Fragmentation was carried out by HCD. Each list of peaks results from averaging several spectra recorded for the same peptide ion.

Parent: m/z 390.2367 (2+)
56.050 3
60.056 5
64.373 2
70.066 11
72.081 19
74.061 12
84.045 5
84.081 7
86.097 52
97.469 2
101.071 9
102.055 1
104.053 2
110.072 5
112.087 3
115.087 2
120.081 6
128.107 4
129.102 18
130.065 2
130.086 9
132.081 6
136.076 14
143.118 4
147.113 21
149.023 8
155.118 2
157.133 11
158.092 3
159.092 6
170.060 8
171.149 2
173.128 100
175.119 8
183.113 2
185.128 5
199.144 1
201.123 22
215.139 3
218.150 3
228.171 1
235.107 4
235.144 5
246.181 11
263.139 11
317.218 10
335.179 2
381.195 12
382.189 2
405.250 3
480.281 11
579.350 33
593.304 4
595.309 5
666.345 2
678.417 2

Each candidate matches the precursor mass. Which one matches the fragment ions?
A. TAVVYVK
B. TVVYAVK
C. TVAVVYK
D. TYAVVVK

TVVYAVK, choice B. The b and y ion matches total 3 for A, 7 for B, 4 for C and 3 for D.

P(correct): 0.99
Identified fragments:
| m/z | ion |
|---|---|
| 72.081 | imm. V |
| 74.061 | a1 |
| 84.081 | imm. K-17 |
| 129.102 | y1-18 |
| 130.086 | y1-17 |
| 136.076 | imm. Y |
| 147.113 | y1 |
| 171.149 | int VV-28 |
| 173.128 | a2 |
| 183.113 | b2-18 |
| 199.144 | int VV |
| 201.123 | b2 |
| 228.171 | y2-18 |
| 235.107 | int YA |
| 235.144 | int VY-28 |
| 246.181 | y2 |
| 263.139 | int VY |
| 317.218 | y3 |
| 480.281 | y4 |
| 579.350 | y5 |
| 678.417 | y6 |